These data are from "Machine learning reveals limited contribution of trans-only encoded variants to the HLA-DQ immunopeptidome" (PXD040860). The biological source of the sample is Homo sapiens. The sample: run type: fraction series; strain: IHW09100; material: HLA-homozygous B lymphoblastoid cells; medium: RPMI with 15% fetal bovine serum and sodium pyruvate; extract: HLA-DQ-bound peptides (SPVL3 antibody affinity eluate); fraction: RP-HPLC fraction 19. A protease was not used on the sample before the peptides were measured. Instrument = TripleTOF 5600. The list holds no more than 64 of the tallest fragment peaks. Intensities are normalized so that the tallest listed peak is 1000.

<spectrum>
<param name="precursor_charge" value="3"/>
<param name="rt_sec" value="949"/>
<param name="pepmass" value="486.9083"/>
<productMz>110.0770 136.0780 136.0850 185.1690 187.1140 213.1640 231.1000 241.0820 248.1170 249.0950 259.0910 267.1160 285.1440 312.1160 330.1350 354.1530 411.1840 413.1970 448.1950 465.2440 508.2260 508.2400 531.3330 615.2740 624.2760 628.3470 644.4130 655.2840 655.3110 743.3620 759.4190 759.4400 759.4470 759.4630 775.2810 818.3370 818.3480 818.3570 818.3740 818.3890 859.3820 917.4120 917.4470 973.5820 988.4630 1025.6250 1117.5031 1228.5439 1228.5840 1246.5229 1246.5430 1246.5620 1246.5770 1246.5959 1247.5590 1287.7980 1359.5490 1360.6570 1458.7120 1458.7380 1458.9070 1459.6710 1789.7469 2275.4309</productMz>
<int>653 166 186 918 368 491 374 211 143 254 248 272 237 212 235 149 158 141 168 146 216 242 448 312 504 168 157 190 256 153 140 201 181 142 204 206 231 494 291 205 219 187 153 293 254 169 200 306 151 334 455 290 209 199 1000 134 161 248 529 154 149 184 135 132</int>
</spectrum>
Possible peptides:
* VIEEAVYFHQHS	very high, 99%
Mods: none
Elemental formula: C67H95N17O20
Monoisotopic mass: 1457.6939 Da
Explained intensity: 20%
Protein: Lymphocyte antigen 75 (LY75, O60449)
Protein positions: 1365-1376
Measured neutral mass: 1457.703 Da
Order not shown by the fragments: V1-I2, H9-S12
Peaks accounted for: 136.08 = Y immonium; 413.20 = internal FHQ; 448.20 = internal YFH; 508.23 = y(4); 655.28 = y(5); 818.36 = y(6); 917.41 = y(7); 988.46 = y(8); 1117.50 = y(9); 1228.54 = y(10)-H2O; 1246.54 = y(10); 1458.71 = parent